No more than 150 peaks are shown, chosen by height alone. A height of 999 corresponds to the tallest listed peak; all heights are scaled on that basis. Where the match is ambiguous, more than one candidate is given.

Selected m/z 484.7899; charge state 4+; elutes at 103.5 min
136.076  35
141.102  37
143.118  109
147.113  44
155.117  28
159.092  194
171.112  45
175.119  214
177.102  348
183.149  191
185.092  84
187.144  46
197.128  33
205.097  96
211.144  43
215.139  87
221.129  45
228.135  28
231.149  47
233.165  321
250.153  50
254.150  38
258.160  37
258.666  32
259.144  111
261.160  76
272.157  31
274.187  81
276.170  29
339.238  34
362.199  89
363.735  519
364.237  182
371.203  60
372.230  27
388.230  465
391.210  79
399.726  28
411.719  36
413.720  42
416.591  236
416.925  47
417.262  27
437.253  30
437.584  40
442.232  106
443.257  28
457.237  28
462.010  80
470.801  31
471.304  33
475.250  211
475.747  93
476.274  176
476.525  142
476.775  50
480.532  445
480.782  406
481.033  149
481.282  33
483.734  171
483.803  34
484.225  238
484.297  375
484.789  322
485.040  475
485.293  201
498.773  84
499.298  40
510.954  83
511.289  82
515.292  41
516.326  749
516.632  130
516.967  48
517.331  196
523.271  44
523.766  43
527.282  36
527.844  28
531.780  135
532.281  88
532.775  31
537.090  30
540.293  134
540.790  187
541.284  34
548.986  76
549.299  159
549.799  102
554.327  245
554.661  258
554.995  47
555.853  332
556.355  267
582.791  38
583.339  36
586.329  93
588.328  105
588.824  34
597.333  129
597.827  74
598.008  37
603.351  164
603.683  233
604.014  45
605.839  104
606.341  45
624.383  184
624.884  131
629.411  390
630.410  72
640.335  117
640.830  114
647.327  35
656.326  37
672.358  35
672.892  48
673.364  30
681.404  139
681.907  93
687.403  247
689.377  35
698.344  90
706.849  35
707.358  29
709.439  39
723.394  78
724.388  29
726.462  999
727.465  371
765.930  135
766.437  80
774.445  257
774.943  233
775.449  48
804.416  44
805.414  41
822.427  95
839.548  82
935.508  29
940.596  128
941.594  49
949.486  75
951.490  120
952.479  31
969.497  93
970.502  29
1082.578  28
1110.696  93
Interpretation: KFIWNHGITLPLKNVR, 99%
Formula: C92H146N26O20 | Precursor mass error: +5.1 ppm | Protein: Transcription initiation factor TFIID subunit 7 (TAF7, Q15545) | Residues: 129-144 | Protein's organism: Homo sapiens | Precursor neutral mass: 1935.130 Da | Stretches of unproven order: none
Explained peaks: y6 at 726.462; y4 at 516.326; y6^2 at 363.735; prec^4 isotope at 485.040; y3 at 388.230; prec-NH3^4 at 480.532; prec-NH3^4 isotope at 480.782; y5 at 629.411; y6 isotope at 727.465; y10^2 at 555.853; prec^4 at 484.789; int. FI-CO at 233.165; y10^2 isotope at 556.355; y14^3 isotope at 554.661; y13^2 at 774.445; y14^3 at 554.327; y11^3 at 416.591; y15^3 isotope at 603.683; y13^2 isotope at 774.943; y1 at 175.119; prec^4 2nd isotope at 485.293; y4 isotope at 517.331; W immonium at 159.092; int. LP-CO at 183.149; b9-NH3^2 at 540.790; y11^2 at 624.383; y6^2 isotope at 364.237; y15^3 at 603.351; b9^2 at 549.299; prec-NH3^4 2nd isotope at 481.033; y12^2 at 681.404; y13-NH3^2 at 765.930; b9-H2O^2 at 540.293; y11^2 isotope at 624.884; y13^3 at 516.632; b10-NH3^2 at 597.333; y8 at 940.596; b2-NH3 at 259.144; int. GI-CO at 143.118; b7^2 at 442.232; b10^2 at 605.839; b9^2 isotope at 549.799; y12^2 isotope at 681.907; y10 at 1110.696; int. IT at 215.139; b8^2 at 498.773; y7 at 839.548; y2 at 274.187; y13-NH3^2 isotope at 766.437; int. FI at 261.160; y5 isotope at 630.410; y3-NH3 at 371.203; y4-NH3^2 at 250.153; y8 isotope at 941.594; y12-NH3^2 at 672.892; y13^2 2nd isotope at 775.449; y13^3 isotope at 516.967; y14^3 2nd isotope at 554.995; y11^3 isotope at 416.925; int. IT-CO at 187.144; int. GI at 171.112; y15^3 2nd isotope at 604.014; b10^2 isotope at 606.341; int. LP at 211.144; b6^2 at 413.720; y4-NH3 at 499.298; y6-NH3 at 709.439; b2-H2O at 258.160; b5 at 689.377; int. PLK at 339.238; y8^2 isotope at 471.304; int. IT-H2O at 197.128; prec-NH3^4 3rd isotope at 481.282; y4^2 at 258.666; y8^2 at 470.801; b2 at 276.170; y11^3 2nd isotope at 417.262; b3-NH3 at 372.230

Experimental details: The origin of the sample is Homo sapiens. Conditions of this sample: strain: HEK293T; material: cells. Protein digestion was performed with trypsin. The fragmentation method was HCD.